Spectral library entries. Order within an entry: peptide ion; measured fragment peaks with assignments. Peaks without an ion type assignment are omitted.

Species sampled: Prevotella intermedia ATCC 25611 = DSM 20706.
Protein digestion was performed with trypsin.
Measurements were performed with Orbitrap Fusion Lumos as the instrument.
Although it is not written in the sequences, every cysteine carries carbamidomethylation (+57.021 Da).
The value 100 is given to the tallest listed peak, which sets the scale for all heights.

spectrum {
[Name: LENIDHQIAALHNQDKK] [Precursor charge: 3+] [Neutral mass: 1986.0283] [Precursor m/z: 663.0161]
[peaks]
110.071 | 8 <H immonium>; 129.101 | 100 <y1-18>; 130.085 | 7 <y1-17>
147.112 | 13 <y1>; 215.138 | 15 <a2>; 243.133 | 14 <b2>
275.207 | 12 <y2>; 357.176 | 8 <b3>; 632.335 | 9 <y5>
701.880 | 10 <y12^2+>; 759.394 | 10 <y13^2+>; 769.393 | 12 <y6>
856.919 | 9 <b15^2+>; 872.957 | 15 <y15^2+>; 937.476 | 6 <y16^2+>
1024.551 | 9 <y9>; 1105.563 | 11 <b10>; 1137.634 | 8 <y10>
1218.649 | 6 <b11>
}
Certainty: 99%

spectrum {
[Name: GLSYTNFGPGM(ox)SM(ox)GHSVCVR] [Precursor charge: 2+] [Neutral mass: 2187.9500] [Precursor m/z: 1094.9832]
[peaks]
136.075 | 32 <Y immonium>; 143.118 | 13 <a2>; 171.113 | 13 <b2>
175.119 | 36 <y1>; 240.134 | 19 <b3-18>; 258.146 | 18 <b3>
434.219 | 37 <y3>; 533.288 | 26 <y4>; 620.318 | 66 <y5>
757.380 | 19 <y6>; 814.401 | 35 <y7>; 897.438 | 14 <y8-64>
984.469 | 33 <y9-64>; 1048.465 | 13 <y9>; 1285.578 | 55 <y12-64>
1342.599 | 100 <y13-64>; 1406.604 | 31 <y13>
}
Certainty: 99%